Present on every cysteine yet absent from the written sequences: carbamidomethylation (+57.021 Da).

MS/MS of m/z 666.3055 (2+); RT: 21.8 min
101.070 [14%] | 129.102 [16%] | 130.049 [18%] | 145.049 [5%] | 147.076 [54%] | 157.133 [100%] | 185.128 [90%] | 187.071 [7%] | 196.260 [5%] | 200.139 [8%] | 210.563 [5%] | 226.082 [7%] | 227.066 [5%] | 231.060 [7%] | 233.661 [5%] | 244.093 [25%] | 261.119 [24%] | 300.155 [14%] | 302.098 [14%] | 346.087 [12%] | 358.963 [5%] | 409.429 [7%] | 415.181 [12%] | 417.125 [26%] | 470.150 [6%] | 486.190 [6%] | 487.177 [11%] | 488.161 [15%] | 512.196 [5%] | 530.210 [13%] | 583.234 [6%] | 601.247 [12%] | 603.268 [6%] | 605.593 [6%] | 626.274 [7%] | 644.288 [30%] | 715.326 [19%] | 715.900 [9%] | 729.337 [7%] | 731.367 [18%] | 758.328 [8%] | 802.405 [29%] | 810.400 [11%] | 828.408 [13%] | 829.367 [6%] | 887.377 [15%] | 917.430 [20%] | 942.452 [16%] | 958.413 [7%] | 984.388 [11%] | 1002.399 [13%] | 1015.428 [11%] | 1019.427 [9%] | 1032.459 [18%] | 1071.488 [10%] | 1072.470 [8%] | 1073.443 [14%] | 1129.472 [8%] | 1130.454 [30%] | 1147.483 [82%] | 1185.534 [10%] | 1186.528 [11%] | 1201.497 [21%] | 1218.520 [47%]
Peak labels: 157.133: a2, 185.128: b2, 1147.483: y10, 147.076: y1, 1218.520: y11, 1130.454: y10-NH3, 802.405: y7, 417.125: int(ADDD), 244.093: y2-NH3, 261.119: y2, 1201.497: y11-NH3, 917.430: y8, 130.049: y1-NH3, 1032.459: y9, 731.367: y6, 942.452: b9, 302.098: int(ADD), 101.070: immonium Q, 300.155: b3, 530.210: b5, 828.408: b8, 346.087: int(DDD), 601.247: b6, 415.181: b4, 1186.528: b11 isotope, 1015.428: y9-NH3, 487.177: y4-NH3, 810.400: b8-H2O, 1185.534: b11, 1071.488: b10, 1129.472: y10-H2O, 200.139: int(AK), 231.060: int(DD), 729.337: b7, 187.071: int(AD), 603.268: y5, 486.190: y4-H2O, 583.234: b6-H2O, 512.196: b5-H2O
Interpretation: IADDDAKVNENQ
Confidence: 0.99
Alternative assignments: none found
Modifications: none
Formula: C53H86N16O24
Monoisotopic mass: 1330.6001 Da
Mass error: -2.7 ppm
Bonds covered: 11 of 11
Precursor neutral mass: 1330.596 Da
Residues whose order the peaks leave open: none

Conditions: Species: Prevotella intermedia ATCC 25611 = DSM 20706. The sample: strain: ATCC 25611. The protease used was trypsin. Acquisition instrument: Orbitrap Fusion Lumos.